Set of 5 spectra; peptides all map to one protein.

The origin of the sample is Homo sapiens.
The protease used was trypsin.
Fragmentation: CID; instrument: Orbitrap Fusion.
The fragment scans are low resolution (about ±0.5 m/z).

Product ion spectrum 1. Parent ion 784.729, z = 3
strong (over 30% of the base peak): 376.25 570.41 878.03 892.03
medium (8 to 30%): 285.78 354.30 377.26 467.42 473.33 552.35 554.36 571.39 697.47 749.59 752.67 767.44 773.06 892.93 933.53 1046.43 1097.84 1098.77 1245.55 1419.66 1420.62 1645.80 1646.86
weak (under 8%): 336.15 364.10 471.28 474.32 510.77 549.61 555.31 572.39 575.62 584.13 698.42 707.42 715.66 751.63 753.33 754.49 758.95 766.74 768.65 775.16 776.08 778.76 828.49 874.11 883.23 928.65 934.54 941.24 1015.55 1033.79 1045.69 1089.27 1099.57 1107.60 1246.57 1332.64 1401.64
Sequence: (+229.16)-GPSPEGSSSTESSPEHPPK(+229.16)
Match confidence: almost certain, 99%
Fragment assignments:
y3	570.41
b16^2+	892.03
y1	376.25
y3 isotope	571.39
y2	473.33
y6	933.53
b13	1419.66
y6^2+	467.42
b5	697.47
y8^2+	554.36
b11	1245.55
y3^2+	285.78
b13 isotope	1420.62
y4^2+	354.30
y3-H2O	552.35
b15	1645.80
y1 isotope	377.26
b15 isotope	1646.86
y14^2+	828.49
b13-H2O	1401.64
b11 isotope	1246.57
b6	754.49
b3	471.28
y2 isotope	474.32
y4	707.42
b12	1332.64
y18^2+	1033.79
y6 isotope	934.54
b14^2+	758.95
y7^2+	510.77
b9	1015.55
p-H2O^3+	778.76
b5 isotope	698.42
y8	1107.60

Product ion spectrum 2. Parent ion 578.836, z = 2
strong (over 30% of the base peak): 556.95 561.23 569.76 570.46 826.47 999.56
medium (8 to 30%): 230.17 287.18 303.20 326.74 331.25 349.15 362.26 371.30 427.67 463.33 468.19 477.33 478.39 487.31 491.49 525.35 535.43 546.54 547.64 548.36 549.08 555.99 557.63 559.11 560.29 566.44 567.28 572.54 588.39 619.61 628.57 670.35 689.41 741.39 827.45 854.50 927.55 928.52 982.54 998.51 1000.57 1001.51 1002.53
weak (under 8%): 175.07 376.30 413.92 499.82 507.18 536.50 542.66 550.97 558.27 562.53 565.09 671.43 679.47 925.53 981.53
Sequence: (+229.16)-THTTALAGR
Match confidence: almost certain, 99%
Fragment assignments:
p-H2O^2+	569.76
y8	826.47
b1	331.25
y7	689.41
y8 isotope	827.45
b8	982.54
b2	468.19
y3 or a1	303.20
b5	741.39
b6	854.50
y6	588.39
b4	670.35
y5	487.31
b7	925.53
y8^2+	413.92
y1	175.07

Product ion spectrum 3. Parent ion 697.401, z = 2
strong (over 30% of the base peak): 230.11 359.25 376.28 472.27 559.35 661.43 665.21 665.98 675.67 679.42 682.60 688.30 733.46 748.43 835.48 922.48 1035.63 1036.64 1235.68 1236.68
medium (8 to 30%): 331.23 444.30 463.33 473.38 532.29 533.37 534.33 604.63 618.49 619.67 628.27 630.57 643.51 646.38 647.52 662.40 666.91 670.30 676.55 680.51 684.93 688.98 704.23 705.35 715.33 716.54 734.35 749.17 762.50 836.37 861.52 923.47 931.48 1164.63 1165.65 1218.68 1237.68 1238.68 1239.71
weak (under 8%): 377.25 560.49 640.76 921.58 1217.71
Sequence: (+229.16)-EISSSPTSK(+229.16)
Match confidence: almost certain, 99%
Fragment assignments:
y4	661.43
b1	359.25
y7	922.48
p-H2O^2+	688.30
b5	733.46
y8	1035.63
y6	835.48
b2	472.27
y8 isotope	1036.64
b3	559.35
y5	748.43
y1	376.28
y7 isotope	923.47
a1	331.23
b4	646.38
y2	463.33
b5-H2O	715.33
a2	444.30
b4-H2O	628.27
y6 isotope	836.37
y4 isotope	662.40
b4 isotope	647.52
b7	931.48
b5 isotope	734.35
b2 isotope	473.38
y1 isotope	377.25
b3 isotope	560.49

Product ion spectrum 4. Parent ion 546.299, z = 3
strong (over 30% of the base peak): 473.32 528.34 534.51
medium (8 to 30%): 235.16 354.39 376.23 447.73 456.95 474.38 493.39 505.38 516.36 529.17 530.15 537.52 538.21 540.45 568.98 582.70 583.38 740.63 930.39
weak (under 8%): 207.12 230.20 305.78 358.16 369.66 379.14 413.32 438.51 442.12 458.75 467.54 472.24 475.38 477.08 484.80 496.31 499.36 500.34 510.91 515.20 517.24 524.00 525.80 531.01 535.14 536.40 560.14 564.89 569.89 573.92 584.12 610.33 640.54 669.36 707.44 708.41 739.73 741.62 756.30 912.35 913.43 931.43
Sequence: (+229.16)-QSHSSSSPHPK(+229.16)
Match confidence: almost certain, 99%
Fragment assignments:
y2	473.32
y8^2+	528.34
b9^2+	582.70
y2 isotope	474.38
p-H2O^3+	540.45
b7-H2O^2+	456.95
b7	930.39
b8-H2O^2+	505.38
y4^2+	354.39
y1	376.23
y4	707.44
y7^2+	484.80
y3	610.33
b7 isotope	931.43
b1	358.16
b5	756.30
y4 isotope	708.41
b4	669.36

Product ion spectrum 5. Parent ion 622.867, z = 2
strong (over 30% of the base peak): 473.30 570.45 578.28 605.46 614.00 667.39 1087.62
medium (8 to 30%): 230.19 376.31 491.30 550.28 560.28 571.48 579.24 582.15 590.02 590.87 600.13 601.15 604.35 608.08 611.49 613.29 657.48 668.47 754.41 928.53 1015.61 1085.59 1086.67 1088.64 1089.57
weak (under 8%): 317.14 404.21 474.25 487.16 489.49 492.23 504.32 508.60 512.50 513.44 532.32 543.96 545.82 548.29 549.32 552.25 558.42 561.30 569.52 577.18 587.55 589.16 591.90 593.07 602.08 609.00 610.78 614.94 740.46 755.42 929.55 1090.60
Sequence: (+229.16)-SSSSPPPK(+229.16)
Match confidence: almost certain, 99%
Fragment assignments:
y4	667.39
b4	578.28
p-H2O^2+	614.00
y3	570.45
y2	473.30
y1	376.31
y4 isotope	668.47
b3	491.30
b4 isotope	579.24
y5 or b6-H2O	754.41
b4-H2O	560.28
a4	550.28
y7	928.53
y3 isotope	571.48
b3 isotope	492.23
b1	317.14
b2	404.21
y7 isotope	929.55
b4-H2O isotope	561.30

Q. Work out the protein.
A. Serine/arginine repetitive matrix protein 2 (SRRM2, Q9UQ35).